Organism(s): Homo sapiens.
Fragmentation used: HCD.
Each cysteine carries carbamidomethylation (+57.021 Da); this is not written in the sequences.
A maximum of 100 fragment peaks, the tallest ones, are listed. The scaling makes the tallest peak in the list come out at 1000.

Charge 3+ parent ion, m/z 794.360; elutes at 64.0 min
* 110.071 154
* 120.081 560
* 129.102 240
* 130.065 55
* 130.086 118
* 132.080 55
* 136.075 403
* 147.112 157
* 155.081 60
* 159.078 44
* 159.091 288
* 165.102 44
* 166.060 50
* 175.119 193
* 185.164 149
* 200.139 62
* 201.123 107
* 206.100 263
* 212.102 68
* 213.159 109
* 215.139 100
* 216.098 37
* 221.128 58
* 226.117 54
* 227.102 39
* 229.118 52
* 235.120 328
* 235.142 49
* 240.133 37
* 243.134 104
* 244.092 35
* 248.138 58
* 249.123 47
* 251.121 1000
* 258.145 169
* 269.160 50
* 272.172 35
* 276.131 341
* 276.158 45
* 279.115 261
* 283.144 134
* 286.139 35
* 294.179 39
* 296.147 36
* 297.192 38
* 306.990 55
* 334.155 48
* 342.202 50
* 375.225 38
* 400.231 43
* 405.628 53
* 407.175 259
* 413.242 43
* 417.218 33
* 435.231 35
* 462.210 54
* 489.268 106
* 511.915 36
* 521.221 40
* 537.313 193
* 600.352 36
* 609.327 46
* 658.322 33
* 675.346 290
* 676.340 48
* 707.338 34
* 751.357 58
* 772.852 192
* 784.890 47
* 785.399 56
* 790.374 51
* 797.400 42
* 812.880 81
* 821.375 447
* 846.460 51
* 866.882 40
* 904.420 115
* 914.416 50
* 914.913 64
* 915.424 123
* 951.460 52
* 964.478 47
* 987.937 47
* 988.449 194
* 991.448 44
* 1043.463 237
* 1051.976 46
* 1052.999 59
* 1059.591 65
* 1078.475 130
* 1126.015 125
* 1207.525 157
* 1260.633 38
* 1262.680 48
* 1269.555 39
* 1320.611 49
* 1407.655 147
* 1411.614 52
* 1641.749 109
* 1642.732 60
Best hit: MFQFWPHSIESSNDWNVEK
Certainty: almost certain
Chemical formula: C109H149N27O32S
Backbone bonds with an ion: 17 of 18
Species: Homo sapiens
Precursor neutral mass: 2380.058 Da
Identified fragments:
* 147.11 = y1
* 276.16 = y2
* 375.23 = y3
* 489.27 = y4
* 675.35 = y5
* 790.37 = y6
* 904.42 = y7
* 991.45 = y8
* 1078.48 = y9
* 1207.53 = y10
* 1320.61 = y11
* 1407.66 = y12
* 772.85 = y13++
* 1641.75 = y14
* 821.38 = y14++
* 914.42 = y15++
* 987.94 = y16++
* 1051.98 = y17++
* 279.12 = b2
* 407.18 = b3
* 129.10 = y1-H2O
* 130.09 = y1-NH3
* 258.15 = y2-H2O
* 658.32 = y5-NH3
* 812.88 = y14-NH3++
* 1043.46 = b8-H2O
* 251.12 = a2
* 201.12 = int. SI
* 215.14 = int. IE-CO
* 229.12 = int. VE
* 235.12 = int. PH
* 243.13 = int. IE
* 334.16 = int. FW
* 462.21 = int. QFW
* 110.07 = immonium H
* 120.08 = immonium F
* 159.09 = immonium W
* 914.91 = y15++ isotope